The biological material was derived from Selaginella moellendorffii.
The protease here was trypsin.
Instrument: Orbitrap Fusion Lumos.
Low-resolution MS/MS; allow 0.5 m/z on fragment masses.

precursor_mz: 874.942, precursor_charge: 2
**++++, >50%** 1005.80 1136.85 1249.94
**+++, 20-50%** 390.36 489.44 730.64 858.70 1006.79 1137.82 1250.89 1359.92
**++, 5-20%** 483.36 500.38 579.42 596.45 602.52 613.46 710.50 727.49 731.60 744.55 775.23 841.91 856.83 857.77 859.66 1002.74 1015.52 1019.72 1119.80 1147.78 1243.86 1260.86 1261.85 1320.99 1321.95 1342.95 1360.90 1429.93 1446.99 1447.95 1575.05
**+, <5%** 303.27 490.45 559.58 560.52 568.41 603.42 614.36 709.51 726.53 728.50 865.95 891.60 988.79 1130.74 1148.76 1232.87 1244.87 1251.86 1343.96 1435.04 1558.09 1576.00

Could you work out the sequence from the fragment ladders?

Since the precursor at m/z 874.942 has charge 2+, its neutral mass is 1747.869 Da.

y ions: C-terminus first, starting mass water plus a proton (19.018):
y(n) 303.27: +284.25 = a gap (could be F + H, or H + M(+15.99), or K/Q + R, in either order)
y(n) 390.36: +87.09 = S
y(n) 489.44: +99.08 = V
y(n) 602.52: +113.08 = L/I
y(n) 730.64: +128.12 = K/Q
y(n) 858.70: +128.06 = K/Q
y(n) 1005.80: +147.10 = F
y(n) 1136.85: +131.05 = M
y(n) 1249.94: +113.09 = L/I
y(n) 1320.99: +71.05 = A
y(n) 1435.04: +114.05 = N
Whole peptide (MH+) minus the last y ion: 313.84 = a gap (could be K/Q + W, in either order)

b-ion ladder, read starting at the N-terminus, from a single proton (1.007):
b(n) 500.38: +499.37 = a stretch of undetermined residues
b(n) 613.46: +113.08 = L/I
b(n) 744.55: +131.09 = M
b(n) 891.60: +147.05 = F
b(n) 1019.72: +128.12 = K/Q
b(n) 1147.78: +128.06 = K/Q
b(n) 1260.86: +113.08 = L/I
b(n) 1359.92: +99.06 = V
b(n) 1446.99: +87.07 = S
b(n) 1575.05: +128.06 = a gap (could be K/Q, or A + G, in either order)
Remainder from the last b ion to MH+ minus water: 155.82 = R

Sequence with mass gaps: [313.84 Da]NALMF(K/Q)(K/Q)LVS[128.06 Da]R. L stands for leucine or isoleucine, which have the same mass.

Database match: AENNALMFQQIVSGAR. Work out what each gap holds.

Gap 313.84 -> AEN (314.123)
Gap 128.06 -> GA (128.059)
Its calculated mass is 1747.868 Da, and the precursor gives 1747.869.

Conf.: very strong, 99%
Interpreted peaks: 303.27 -> y3+ | 390.36 -> y4+ | 483.36 -> b5-NH3+ | 489.44 -> y5+ | 490.45 -> y5+ 13C | 500.38 -> b5+ | 596.45 -> b6-NH3+ | 602.52 -> y6+ | 603.42 -> y6+ 13C | 613.46 -> b6+ | 614.36 -> b6+ 13C | 726.53 -> b7-H2O+ | 727.49 -> b7-NH3+ | 728.50 -> b7-NH3+ 13C | 730.64 -> y7+ | 731.60 -> y7+ 13C | 744.55 -> b7+ | 775.23 -> y14++ | 858.70 -> y8+ | 859.66 -> y8+ 13C | 891.60 -> b8+ | 988.79 -> y9-NH3+ | 1002.74 -> b9-NH3+ | 1005.80 -> y9+ | 1006.79 -> y9+ 13C | 1019.72 -> b9+ | 1130.74 -> b10-NH3+ | 1136.85 -> y10+ | 1137.82 -> y10+ 13C | 1147.78 -> b10+ | 1148.76 -> b10+ 13C | 1243.86 -> b11-NH3+ | 1244.87 -> b11-NH3+ 13C | 1249.94 -> y11+ | 1250.89 -> y11+ 13C | 1260.86 -> b11+ | 1261.85 -> b11+ 13C | 1320.99 -> y12+ | 1321.95 -> y12+ 13C | 1342.95 -> b12-NH3+ | 1343.96 -> b12-NH3+ 13C | 1359.92 -> b12+ | 1360.90 -> b12+ 13C | 1429.93 -> b13-NH3+ | 1435.04 -> y13+ | 1446.99 -> b13+ | 1447.95 -> b13+ 13C | 1558.09 -> b15-NH3+ | 1575.05 -> b15+ | 1576.00 -> b15+ 13C